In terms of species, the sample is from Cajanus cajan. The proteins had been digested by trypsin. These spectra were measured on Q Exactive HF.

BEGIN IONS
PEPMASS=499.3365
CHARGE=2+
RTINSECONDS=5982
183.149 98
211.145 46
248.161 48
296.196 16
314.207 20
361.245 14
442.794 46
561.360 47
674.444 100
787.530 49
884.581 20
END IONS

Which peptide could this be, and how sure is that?
IPLLSLITK (high)

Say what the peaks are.
y(2) 248.161, y(3) 361.245, y(5) 561.360, y(6) 674.444, y(7) 787.530, y(8) 884.581, y(8)^2+ 442.794, b(2) 211.145, a(2) 183.149, int. LLS-H2O 296.196, int. LLS 314.207

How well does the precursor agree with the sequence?
Taking 499.3364 as the calculated m/z, the error equals +0.1 ppm.

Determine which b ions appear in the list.
b2.

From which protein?
GTP cyclohydrolase II (KK1_023588, A0A151T277), residues 406 to 414.